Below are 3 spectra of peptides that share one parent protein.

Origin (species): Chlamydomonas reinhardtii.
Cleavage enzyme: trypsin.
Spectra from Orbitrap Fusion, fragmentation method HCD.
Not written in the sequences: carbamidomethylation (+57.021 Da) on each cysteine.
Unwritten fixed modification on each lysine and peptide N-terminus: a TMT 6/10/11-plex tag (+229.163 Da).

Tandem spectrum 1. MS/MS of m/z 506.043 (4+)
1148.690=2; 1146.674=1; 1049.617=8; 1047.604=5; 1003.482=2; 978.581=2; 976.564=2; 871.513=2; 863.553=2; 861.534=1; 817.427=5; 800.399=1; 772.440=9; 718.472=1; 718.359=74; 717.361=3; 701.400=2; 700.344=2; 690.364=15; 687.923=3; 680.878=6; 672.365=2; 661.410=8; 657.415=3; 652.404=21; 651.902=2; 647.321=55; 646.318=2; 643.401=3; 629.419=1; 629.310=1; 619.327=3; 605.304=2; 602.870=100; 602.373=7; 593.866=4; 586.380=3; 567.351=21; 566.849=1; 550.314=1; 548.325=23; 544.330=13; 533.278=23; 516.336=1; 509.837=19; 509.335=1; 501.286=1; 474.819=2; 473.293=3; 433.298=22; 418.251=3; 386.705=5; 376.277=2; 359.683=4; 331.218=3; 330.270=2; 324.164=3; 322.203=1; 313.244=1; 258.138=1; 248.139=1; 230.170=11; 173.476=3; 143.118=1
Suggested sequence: TSDNAVADKIDGK
Match probability: 0.99
Interpreted peaks: intact tag at 230.170, y4-H2O(2+) at 322.203, b1 at 331.218, y1 at 376.277, b2 at 418.251, y2 at 433.298, int DK at 473.293, y5(2+) at 509.837, b3 at 533.278, int ADK at 544.330, y3 at 548.325, y6(2+) at 567.351, int DKI at 586.380, y7-H2O(2+) at 593.866, y7(2+) at 602.870, a4 at 619.327, b4-H2O at 629.310, y4-H2O at 643.401, b4 at 647.321, y8(2+) at 652.404, int ADKI at 657.415, y4 at 661.410, b9-NH3(2+) at 672.365, b9(2+) at 680.878, y9(2+) at 687.923, a5 at 690.364, b5-H2O at 700.344, int DKID at 701.400, b5 at 718.359, b6-NH3 at 800.399, b6 at 817.427, b8 at 1003.482

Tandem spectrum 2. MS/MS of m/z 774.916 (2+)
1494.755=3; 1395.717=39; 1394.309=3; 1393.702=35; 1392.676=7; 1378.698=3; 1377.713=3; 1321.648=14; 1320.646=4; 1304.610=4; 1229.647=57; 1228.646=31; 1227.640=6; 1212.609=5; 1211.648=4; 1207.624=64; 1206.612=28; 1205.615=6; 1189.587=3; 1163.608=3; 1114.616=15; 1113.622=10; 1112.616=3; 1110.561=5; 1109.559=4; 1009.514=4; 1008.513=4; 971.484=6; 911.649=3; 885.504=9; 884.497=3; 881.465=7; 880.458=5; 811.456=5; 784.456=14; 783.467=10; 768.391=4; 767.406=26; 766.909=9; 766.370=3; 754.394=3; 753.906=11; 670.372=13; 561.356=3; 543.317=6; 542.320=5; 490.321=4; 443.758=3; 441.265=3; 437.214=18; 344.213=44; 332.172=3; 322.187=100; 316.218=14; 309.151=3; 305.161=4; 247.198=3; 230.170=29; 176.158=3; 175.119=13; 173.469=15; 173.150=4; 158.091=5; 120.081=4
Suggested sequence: NPTQITLDDFR
Match probability: 0.99
Interpreted peaks: immonium F at 120.081, y1-NH3 at 158.091, y1 at 175.119, intact tag at 230.170, y2-NH3 at 305.161, a1 at 316.218, y2 at 322.187, b1 at 344.213, y3 at 437.214, b2 at 441.265, b4 at 670.372, y6 at 766.370, b6 at 884.497, b8 at 1112.616, y10 at 1205.615, b9 at 1227.640

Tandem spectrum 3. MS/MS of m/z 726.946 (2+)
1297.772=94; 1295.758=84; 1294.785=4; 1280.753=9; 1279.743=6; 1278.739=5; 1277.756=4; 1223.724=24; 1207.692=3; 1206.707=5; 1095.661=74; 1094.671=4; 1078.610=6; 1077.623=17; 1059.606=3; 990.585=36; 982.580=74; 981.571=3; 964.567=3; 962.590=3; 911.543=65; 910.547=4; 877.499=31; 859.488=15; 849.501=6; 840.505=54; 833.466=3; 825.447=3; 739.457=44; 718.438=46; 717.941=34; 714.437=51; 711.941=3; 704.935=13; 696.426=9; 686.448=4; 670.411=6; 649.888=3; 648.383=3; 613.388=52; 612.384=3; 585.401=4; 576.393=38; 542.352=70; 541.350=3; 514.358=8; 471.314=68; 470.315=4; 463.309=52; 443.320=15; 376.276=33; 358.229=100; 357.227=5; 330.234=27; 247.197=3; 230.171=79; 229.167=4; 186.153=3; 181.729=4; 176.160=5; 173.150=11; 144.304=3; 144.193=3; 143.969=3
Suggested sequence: QLAATYLSK
Match probability: 0.99
Interpreted peaks: intact tag at 230.171, a1 at 330.234, b1 at 358.229, y1 at 376.276, a2 at 443.320, y2 at 463.309, b2 at 471.314, a3 at 514.358, b3 at 542.352, y3 at 576.393, b4 at 613.388, b5-H2O at 696.426, b5 at 714.437, p-H2O(2+) at 717.941, p-NH3(2+) at 718.438, y4 at 739.457, y5 at 840.505, a6 at 849.501, b6-H2O at 859.488, b6 at 877.499, y6 at 911.543, a7 at 962.590, y7-H2O at 964.567, y7 at 982.580, b7 at 990.585, b8-H2O at 1059.606, b8 at 1077.623, y8 at 1095.661

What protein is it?
Flagellar associated protein (CHLRE_02g081050v5, A0A2K3E0J7).

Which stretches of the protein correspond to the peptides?
TSDNAVADKIDGK (165-177), QLAATYLSK (237-245), NPTQITLDDFR (347-357).

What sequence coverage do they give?
Coverage = 33/529 residues = 6%.